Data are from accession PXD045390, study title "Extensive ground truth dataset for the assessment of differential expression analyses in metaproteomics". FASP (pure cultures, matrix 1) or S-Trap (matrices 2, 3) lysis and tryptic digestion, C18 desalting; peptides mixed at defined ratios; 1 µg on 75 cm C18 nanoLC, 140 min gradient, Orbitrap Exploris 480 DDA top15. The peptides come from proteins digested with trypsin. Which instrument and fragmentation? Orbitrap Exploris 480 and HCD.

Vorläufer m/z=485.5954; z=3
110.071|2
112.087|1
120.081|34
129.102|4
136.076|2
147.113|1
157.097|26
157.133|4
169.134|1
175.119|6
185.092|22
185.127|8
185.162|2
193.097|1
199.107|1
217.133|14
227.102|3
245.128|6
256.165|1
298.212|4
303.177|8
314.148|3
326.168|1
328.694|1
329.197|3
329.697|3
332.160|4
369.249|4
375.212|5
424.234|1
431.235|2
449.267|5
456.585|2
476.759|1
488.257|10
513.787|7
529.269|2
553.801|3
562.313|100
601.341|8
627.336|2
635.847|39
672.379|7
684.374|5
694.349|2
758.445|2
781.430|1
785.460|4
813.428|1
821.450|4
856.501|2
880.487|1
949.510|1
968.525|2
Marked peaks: 175.119: y(1) +R; 303.177: y(2) +Q; 529.269: y(4) +PE; 449.267: y(7)^2 +VIR; 513.787: y(8)^2 +E; 562.313: y(9)^2 +P; 375.212: y(9)^3; 635.847: y(10)^2 +F; 424.234: y(10)^3; 684.374: y(11)^2 +P; 456.585: y(11)^3; 185.092: b(2) +SP; 332.160: b(3) +F; 781.430: y(6)-17; 553.801: y(9)-17^2; 627.336: y(10)-17^2; 314.148: b(3)-18; 157.097: a(2); 199.107: int. PE-28; 217.133: int. PF-28; 227.102: int. PE; 245.128: int. PF; 326.168: int. PEV; 112.087: immonium R-17; 120.081: immonium F
Call: SPFPEVIRPEQR (prob. 0.99)
Elemental formula: C65H103N19O19 | Matched intensity: 77% | Bonds covered: 8 of 11 | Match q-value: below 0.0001 | Measured neutral mass: 1453.764 Da | Order taken from the database: V6-R8, P9-E10